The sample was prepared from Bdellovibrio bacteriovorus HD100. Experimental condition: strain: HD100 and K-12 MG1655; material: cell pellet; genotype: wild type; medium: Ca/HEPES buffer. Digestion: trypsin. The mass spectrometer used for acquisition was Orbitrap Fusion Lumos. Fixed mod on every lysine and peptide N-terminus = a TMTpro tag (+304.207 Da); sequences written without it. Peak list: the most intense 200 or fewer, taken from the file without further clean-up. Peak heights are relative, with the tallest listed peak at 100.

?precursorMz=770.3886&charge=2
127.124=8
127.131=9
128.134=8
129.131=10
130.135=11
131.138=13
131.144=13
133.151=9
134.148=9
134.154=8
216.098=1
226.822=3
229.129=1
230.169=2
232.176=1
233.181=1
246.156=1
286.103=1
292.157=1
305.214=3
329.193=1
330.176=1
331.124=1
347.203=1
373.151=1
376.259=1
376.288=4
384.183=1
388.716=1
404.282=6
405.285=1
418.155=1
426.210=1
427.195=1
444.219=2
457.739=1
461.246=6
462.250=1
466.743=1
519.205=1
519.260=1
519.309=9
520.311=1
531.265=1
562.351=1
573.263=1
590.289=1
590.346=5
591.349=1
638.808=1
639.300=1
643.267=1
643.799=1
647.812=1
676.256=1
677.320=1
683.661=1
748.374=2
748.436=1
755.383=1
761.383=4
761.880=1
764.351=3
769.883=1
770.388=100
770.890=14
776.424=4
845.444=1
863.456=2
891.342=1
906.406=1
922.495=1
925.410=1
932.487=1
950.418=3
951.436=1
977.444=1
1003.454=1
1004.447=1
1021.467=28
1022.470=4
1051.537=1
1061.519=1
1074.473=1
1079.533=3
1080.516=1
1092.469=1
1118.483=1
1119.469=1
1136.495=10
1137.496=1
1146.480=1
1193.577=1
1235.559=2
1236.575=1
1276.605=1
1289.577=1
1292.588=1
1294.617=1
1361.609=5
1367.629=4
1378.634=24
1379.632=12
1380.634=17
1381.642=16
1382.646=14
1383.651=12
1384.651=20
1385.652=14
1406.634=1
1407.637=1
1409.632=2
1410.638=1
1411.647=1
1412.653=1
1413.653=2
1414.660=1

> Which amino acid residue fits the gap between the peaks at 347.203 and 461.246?
Difference 114.043, in line with asparagine (N) (residue mass 114.043).

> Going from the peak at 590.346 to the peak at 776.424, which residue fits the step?
Observed 186.078, residue mass 186.079, matched to tryptophan (W).

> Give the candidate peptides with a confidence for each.
VDAWSSENTAR (prob. 0.99)

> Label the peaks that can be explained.
y2 = 246.156, y3 = 347.203, y4 = 461.246, y5 = 590.289, y6 = 677.320, y7 = 764.351, y9 = 1021.467, y10 = 1136.495, b1 = 404.282, b2 = 519.309, b3 = 590.346, b4 = 776.424, b5 = 863.456, b7 = 1079.533, b8 = 1193.577, b9 = 1294.617, y2-NH3 = 229.129, y3-H2O = 329.193, y3-NH3 = 330.176, y4-NH3 = 444.219, y5-NH3 = 573.263, y9-H2O = 1003.454, y10-H2O = 1118.483, y10-NH3 = 1119.469, b5-H2O = 845.444, b7-H2O = 1061.519, b9-H2O = 1276.605, a1 = 376.288, a3 = 562.351, a7 = 1051.537, precursor-H2O^2 = 761.383, precursor^2 = 770.388, internal NT = 216.098, internal SEN = 331.124, internal DAW = 373.151, internal SSEN = 418.155, intact tag = 305.214, tag reporter = 127.124, tag reporter = 127.131, tag reporter = 128.134, tag reporter = 129.131, tag reporter = 130.135, tag reporter = 131.138, tag reporter = 131.144, tag reporter = 133.151, tag reporter = 134.148, tag reporter = 134.154, b1 isotope = 405.285, y4 isotope = 462.250, b2 isotope = 520.311, b3 isotope = 591.349, precursor-H2O^2 isotope = 761.880, precursor^2 isotope = 770.890, y9 isotope = 1022.470, y10 isotope = 1137.496

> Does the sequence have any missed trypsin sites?
Missed sites: 0.

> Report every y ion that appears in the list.
y2, y3, y4, y5, y6, y7, y9 and y10.

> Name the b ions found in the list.
b1, b2, b3, b4, b5, b7, b8 and b9.

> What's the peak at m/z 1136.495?
The peak at m/z 1136.495 comes from y10, that is, the last 10 residues (DAWSSENTAR), charge 1+.